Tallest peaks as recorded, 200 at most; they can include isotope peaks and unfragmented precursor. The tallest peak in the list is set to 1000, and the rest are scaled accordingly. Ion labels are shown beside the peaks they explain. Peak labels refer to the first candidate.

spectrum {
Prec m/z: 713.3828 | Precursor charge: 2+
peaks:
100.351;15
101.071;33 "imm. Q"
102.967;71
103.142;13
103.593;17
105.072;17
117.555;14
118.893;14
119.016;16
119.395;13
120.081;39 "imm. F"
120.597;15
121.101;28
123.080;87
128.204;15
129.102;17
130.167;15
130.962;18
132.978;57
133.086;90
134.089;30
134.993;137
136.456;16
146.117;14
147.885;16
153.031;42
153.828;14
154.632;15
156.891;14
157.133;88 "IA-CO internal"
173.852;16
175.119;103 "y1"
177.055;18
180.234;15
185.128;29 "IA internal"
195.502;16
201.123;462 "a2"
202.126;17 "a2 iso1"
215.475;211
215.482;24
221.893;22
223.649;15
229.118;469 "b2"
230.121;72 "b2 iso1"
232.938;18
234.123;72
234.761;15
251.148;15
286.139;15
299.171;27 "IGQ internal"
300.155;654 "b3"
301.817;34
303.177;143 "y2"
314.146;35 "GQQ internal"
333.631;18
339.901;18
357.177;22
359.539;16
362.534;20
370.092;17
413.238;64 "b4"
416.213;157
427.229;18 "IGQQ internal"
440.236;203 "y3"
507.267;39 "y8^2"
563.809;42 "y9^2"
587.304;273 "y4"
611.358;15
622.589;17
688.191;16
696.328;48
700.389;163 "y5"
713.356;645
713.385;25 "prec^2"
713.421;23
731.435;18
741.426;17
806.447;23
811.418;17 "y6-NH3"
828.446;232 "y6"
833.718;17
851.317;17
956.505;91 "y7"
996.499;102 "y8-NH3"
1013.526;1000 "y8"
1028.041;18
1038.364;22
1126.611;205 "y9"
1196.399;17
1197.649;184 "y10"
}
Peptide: DIAIGQQIFHQR
Conf.: confident, 99%
Precursor mass error: -1.0 ppm
Intensity explained: 66%
Bond coverage: 10 of 11
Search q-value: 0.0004
From protein: Slr1102 protein (slr1102, P72746)
Location: 263-274
Taxon: Synechocystis sp.
Neutral mass: 1424.751 Da

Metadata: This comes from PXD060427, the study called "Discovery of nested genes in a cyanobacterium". Taxonomy: Synechocystis sp. PCC 6803. Experimental condition: strain: PCC 6803 wild type; material: cells; genotype: wild type carrying rhamnose-inducible FLAG-tagged protein plasmid; medium: CD medium, high-density cultivation; time: 24 h after rhamnose induction; extract: anti-FLAG co-immunoprecipitation eluate. The protease here was trypsin. The instrument in this experiment was Q Exactive HF. Fragment peaks have been charge-reduced to 1+ wherever their charge could be determined.